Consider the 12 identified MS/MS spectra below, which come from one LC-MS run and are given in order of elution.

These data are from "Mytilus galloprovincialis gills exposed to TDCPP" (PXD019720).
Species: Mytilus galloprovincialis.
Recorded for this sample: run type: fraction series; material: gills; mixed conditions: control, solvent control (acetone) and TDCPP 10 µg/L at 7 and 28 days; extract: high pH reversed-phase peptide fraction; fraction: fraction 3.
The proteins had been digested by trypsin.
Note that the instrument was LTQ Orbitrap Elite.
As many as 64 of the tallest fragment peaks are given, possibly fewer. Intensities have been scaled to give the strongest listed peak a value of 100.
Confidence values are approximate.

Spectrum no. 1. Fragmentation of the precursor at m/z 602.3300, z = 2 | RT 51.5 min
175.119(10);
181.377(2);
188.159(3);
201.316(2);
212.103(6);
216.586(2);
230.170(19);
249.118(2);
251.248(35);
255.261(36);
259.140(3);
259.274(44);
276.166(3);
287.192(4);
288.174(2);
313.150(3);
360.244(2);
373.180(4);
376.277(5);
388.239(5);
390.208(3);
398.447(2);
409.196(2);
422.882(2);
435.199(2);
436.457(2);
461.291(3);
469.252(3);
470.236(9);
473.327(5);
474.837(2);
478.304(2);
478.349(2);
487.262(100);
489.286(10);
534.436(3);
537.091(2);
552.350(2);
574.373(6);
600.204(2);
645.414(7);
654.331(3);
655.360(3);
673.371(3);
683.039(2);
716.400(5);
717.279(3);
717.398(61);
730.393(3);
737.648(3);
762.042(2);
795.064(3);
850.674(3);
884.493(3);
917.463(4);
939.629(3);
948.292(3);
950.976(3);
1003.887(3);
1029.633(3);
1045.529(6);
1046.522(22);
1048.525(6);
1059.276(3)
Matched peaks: 175.12 is y1, 212.10 is int PN, 230.17 is intact tag, 259.14 is y2-17, 276.17 is y2, 287.19 is b1, 313.15 is int PNT, 360.24 is a2, 373.18 is y3-17, 388.24 is b2, 390.21 is y3, 461.29 is a3, 469.25 is y4-18, 470.24 is y4-17, 487.26 is y4, 489.29 is b3, 717.40 is b5, 917.46 is y8
Leading candidate: [+229.1629]-GTTLDPNTR
P(correct): 99%
Lower-ranked matches: none close

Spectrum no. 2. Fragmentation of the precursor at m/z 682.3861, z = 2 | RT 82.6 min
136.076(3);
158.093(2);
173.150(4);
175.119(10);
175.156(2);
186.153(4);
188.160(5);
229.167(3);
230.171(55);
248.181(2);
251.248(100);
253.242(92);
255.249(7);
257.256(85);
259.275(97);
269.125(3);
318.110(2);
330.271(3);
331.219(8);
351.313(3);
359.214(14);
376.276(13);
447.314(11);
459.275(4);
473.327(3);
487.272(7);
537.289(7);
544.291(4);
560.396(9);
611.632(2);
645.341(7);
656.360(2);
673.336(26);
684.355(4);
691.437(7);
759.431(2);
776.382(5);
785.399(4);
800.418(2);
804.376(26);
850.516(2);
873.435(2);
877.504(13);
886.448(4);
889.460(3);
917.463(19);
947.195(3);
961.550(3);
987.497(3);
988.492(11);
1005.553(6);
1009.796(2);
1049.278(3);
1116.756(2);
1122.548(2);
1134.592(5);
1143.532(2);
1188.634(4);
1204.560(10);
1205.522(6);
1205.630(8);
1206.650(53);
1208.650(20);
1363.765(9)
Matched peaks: 230.17 is intact tag, 318.11 is int GEM, 331.22 is a1, 359.21 is b1, 376.28 is y1, 447.31 is y2, 459.28 is a2, 487.27 is b2, 544.29 is b3, 560.40 is y3, 645.34 is a4, 673.34 is b4, 691.44 is y4, 776.38 is a5, 804.38 is b5, 877.50 is y6, 889.46 is a6, 917.46 is b6, 988.49 is b7, 1005.55 is y7, 1363.77 is precursor
Leading candidate: [+229.1629]-EQGEMLAK[+229.1629]
P(correct): 99%
Lower-ranked matches: none close

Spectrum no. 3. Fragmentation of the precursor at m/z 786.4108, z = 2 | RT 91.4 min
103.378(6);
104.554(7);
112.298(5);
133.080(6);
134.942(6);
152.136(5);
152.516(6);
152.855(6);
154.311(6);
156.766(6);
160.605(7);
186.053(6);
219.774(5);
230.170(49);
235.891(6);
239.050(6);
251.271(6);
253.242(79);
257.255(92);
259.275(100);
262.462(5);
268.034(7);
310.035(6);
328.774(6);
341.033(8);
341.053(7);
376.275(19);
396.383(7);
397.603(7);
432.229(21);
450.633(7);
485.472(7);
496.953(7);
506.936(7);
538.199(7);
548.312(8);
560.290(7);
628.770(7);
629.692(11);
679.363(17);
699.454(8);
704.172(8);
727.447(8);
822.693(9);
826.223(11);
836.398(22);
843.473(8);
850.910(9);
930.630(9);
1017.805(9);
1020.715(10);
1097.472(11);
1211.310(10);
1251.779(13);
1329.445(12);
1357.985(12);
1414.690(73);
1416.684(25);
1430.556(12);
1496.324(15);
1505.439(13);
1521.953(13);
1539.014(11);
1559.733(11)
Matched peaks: 230.17 is intact tag, 376.28 is y1, 432.23 is b2, 560.29 is b3, 836.40 is b5, 1097.47 is b7
Leading candidate: [+229.1629]-SDQFETC[+57.0215]VK[+229.1629]
P(correct): 90%
Lower-ranked matches: none close

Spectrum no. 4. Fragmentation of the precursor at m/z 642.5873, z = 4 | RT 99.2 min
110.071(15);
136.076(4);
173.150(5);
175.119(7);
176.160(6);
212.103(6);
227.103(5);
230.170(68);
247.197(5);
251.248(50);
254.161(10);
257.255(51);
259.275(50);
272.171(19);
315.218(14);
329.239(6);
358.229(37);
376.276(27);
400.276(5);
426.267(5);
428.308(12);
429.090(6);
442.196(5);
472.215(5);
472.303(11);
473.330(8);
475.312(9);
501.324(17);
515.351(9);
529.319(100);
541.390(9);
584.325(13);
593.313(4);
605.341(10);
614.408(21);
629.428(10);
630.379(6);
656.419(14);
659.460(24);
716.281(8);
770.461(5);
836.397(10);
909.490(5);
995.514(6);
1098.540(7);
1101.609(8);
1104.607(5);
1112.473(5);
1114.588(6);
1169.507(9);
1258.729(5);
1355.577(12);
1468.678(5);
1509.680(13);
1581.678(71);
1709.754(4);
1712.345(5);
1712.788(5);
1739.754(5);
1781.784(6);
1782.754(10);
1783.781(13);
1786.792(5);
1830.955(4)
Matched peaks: 230.17 is intact tag, 315.22 is y3(2+), 358.23 is b1, 376.28 is y1, 515.35 is y2-17, 584.33 is b3, 629.43 is y3, 995.51 is b7
Leading candidate: [+229.1629]-QPEWGPALDEDRAEDPRK[+229.1629]
P(correct): 90%
Lower-ranked matches: none close
Apparently also in the isolation window: [+229.1629]-VVLDNQTDHLDEEK[+229.1629]PK[+229.1629], 4+, precursor 642.61. Ions: 428.31 is b2, 473.33 is y2, 541.39 is b3, 656.42 is b4, 770.46 is b5, 1114.59 is b8

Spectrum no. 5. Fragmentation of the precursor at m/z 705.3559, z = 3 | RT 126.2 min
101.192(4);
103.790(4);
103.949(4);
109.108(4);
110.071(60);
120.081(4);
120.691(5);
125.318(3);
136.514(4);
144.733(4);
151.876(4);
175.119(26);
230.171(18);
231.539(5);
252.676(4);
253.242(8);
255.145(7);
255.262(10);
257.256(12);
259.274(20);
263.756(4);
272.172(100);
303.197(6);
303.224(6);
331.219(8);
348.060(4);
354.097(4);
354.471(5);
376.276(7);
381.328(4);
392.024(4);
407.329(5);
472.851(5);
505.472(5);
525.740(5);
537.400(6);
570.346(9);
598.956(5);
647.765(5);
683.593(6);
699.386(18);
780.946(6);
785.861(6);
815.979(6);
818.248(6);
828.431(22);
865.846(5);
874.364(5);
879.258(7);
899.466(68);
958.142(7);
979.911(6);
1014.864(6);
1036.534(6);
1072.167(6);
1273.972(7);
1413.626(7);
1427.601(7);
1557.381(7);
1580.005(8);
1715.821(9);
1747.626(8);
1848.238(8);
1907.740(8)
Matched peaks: 110.07 is H immonium, 120.08 is F immonium, 175.12 is y1, 230.17 is intact tag, 255.15 is y2-17, 272.17 is y2, 303.22 is a1, 331.22 is b1, 570.35 is b4, 699.39 is b5, 828.43 is b6, 899.47 is b7, 1036.53 is b8
Leading candidate: [+229.1629]-TPAAEEAHFQAMITDPR
P(correct): 99%
Lower-ranked matches: none close

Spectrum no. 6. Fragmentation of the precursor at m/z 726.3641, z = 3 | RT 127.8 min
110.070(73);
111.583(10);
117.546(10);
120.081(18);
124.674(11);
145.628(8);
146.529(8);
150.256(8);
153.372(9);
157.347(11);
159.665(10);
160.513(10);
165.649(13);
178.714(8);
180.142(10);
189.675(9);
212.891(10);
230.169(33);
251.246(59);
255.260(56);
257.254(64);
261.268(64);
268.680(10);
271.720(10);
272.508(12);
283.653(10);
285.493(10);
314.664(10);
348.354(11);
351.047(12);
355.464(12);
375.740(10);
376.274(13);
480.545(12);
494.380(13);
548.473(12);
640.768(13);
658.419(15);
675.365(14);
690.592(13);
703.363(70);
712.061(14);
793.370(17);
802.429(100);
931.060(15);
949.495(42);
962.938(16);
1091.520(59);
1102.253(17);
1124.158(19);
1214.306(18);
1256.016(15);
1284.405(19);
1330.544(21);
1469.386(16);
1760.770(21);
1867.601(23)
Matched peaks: 110.07 is H immonium, 120.08 is F immonium, 230.17 is intact tag, 376.27 is y1, 675.37 is a4, 703.36 is b4, 793.37 is y11-18(2+), 802.43 is b5, 949.50 is b6, 1091.52 is y7
Leading candidate: [+229.1629]-ALC[+57.0215]EVFHPDEVC[+57.0215]DK[+229.1629]
P(correct): 90%
Lower-ranked matches: none close

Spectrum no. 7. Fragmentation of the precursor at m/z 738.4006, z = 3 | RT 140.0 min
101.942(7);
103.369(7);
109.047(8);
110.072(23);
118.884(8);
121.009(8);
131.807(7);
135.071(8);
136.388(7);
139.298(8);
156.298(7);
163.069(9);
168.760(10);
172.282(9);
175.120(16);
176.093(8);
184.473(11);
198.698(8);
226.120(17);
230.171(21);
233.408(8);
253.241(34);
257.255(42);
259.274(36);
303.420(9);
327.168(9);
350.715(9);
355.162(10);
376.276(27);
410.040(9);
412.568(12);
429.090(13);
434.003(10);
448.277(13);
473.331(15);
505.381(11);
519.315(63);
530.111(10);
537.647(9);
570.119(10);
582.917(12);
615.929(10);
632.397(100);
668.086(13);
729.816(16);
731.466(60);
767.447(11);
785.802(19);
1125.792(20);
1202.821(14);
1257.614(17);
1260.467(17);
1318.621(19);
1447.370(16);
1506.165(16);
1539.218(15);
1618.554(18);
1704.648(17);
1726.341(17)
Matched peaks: 110.07 is H immonium, 230.17 is intact tag, 355.16 is int PQE, 376.28 is y1, 448.28 is b2, 519.32 is b3, 632.40 is b4, 731.47 is b5, 1257.61 is y8
Leading candidate: [+229.1629]-FAALVPQEEELDEHK[+229.1629]
P(correct): 90%
Lower-ranked matches: none close

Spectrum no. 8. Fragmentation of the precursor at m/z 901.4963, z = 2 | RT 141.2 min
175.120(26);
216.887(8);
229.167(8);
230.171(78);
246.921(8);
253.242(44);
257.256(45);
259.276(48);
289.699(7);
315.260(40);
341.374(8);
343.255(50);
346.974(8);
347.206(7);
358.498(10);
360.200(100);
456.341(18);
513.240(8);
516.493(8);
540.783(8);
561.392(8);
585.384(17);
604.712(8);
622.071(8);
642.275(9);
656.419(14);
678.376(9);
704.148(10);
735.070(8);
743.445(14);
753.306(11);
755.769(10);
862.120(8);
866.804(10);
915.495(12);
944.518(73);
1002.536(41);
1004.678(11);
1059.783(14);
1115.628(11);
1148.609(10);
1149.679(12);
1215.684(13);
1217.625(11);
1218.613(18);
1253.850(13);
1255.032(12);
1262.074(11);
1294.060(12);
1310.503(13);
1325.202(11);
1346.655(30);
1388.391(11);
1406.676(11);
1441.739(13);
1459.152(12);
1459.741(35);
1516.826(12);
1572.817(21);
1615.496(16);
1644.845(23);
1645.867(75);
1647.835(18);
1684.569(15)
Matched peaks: 175.12 is y1, 230.17 is intact tag, 315.26 is a1, 343.26 is b1, 360.20 is y3, 456.34 is b2, 585.38 is b3, 656.42 is b4, 743.45 is b5, 915.50 is b7, 944.52 is y9, 1002.54 is b8, 1115.63 is b9, 1217.63 is y12, 1346.66 is y13, 1441.74 is y14-18, 1459.74 is y14
Leading candidate: [+229.1629]-LIEASDGSIVIDGQR
P(correct): 99%
Lower-ranked matches: none close

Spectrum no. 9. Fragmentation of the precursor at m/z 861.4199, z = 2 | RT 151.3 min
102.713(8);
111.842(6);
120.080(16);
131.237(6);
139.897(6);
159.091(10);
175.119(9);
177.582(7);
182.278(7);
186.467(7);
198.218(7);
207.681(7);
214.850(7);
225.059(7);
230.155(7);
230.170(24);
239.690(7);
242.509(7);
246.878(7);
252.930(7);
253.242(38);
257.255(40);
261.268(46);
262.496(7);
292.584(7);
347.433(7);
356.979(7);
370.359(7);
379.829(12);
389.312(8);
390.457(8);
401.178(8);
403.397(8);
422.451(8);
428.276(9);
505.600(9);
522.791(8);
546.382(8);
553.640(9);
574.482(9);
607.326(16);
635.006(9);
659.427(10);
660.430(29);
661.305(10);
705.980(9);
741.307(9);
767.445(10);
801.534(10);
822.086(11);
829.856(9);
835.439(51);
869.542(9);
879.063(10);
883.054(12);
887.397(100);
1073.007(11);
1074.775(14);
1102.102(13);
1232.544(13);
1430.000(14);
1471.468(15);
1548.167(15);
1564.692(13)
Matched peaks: 120.08 is F immonium, 159.09 is W immonium, 175.12 is y1, 230.17 is intact tag, 401.18 is y3-17, 607.33 is b3, 661.31 is y5, 835.44 is b5, 887.40 is y7
Leading candidate: [+229.1629]-FTELDPEGWNER
P(correct): 90%
Lower-ranked matches: none close

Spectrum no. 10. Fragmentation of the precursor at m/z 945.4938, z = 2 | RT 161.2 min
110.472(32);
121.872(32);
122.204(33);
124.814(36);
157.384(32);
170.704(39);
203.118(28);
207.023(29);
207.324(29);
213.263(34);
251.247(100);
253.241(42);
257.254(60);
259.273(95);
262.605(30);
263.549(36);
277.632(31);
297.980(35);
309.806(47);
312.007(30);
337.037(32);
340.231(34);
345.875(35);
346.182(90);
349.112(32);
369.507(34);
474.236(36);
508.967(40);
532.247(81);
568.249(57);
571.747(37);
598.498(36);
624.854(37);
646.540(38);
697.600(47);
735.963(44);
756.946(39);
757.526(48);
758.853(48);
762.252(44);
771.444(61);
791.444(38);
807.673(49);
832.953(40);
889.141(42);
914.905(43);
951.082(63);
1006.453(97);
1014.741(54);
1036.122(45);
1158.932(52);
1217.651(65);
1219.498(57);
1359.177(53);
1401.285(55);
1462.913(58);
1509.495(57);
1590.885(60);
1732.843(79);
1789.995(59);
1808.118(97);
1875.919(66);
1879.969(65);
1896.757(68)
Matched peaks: 346.18 is y3, 532.25 is y5, 771.44 is b5, 1006.45 is y9
Leading candidate: [+229.1629]-ELLEGIPVYDADGNR
P(correct): 90%
Lower-ranked matches: none close

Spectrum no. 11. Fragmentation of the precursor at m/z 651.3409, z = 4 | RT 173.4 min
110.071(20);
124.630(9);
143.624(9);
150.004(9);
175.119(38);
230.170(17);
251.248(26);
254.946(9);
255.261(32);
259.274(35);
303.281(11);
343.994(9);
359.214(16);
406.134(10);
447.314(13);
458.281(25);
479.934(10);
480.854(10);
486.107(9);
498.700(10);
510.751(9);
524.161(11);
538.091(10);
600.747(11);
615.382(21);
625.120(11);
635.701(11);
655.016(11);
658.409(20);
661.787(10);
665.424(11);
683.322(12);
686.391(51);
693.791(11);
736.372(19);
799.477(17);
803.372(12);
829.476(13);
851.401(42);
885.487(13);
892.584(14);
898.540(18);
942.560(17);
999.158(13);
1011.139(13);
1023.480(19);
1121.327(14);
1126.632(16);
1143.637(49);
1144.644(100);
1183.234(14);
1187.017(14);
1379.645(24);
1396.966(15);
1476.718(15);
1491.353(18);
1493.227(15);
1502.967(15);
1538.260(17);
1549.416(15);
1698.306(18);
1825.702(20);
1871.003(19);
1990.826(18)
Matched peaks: 110.07 is H immonium, 230.17 is intact tag, 447.31 is y2, 458.28 is b2, 658.41 is y4, 736.37 is b4, 851.40 is b5, 1023.48 is b7, 1379.65 is b10
Leading candidate: [+229.1629]-LDYDDTANELLHDVTPNAK[+229.1629]
P(correct): 90%
Lower-ranked matches: none close

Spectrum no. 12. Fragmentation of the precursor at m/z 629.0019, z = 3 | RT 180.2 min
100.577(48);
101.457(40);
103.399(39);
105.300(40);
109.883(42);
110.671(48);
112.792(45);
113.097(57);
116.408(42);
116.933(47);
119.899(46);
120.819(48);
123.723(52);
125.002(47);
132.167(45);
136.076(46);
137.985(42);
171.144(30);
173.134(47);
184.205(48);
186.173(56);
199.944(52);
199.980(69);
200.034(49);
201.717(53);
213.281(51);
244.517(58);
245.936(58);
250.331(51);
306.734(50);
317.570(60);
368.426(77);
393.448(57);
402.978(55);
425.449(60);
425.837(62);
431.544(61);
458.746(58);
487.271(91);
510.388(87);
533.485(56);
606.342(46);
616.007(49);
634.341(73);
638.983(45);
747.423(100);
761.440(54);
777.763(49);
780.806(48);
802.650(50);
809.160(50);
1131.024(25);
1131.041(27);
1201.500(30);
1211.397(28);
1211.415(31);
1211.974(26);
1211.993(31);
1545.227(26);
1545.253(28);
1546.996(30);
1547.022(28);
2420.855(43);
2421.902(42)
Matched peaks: 136.08 is Y immonium, 487.27 is b2, 606.34 is a3, 634.34 is b3, 747.42 is b4
Leading candidate: [+229.1629]-EQFLYTTEQLLDR
P(correct): 90%
Lower-ranked matches: none close